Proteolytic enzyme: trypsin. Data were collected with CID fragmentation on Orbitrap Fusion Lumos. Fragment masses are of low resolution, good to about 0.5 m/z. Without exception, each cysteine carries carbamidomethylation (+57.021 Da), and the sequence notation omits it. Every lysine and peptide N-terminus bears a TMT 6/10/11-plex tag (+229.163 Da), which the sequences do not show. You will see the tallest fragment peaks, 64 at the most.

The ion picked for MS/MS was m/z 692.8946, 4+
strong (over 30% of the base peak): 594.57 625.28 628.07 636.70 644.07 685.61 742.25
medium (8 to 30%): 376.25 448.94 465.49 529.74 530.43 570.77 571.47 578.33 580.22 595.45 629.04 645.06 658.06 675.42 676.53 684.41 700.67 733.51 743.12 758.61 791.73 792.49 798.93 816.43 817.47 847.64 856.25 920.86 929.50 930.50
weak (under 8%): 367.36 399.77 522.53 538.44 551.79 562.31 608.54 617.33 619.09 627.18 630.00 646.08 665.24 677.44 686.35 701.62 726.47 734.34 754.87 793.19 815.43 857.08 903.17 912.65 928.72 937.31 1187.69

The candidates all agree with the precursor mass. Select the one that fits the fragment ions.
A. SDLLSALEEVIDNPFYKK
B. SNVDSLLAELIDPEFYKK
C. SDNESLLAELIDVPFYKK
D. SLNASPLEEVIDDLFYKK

Answer: A
Matched ions (b and y): 17 for A, 8 for B, 11 for C and 9 for D.

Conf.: 99%
Fragment ions:
mz,ion
376.25,y1
733.51,y2
367.36,y2++
448.94,y3++
628.07,y6++
685.61,y7++
791.73,y9++
856.25,y10++
920.86,y11++
675.42,y13+++
816.43,b6
929.50,b7
465.49,b7++
1187.69,b9
594.57,b9++
644.07,b10++
700.67,b11++
742.25,y15+++ or y8++
734.34,y2 iso1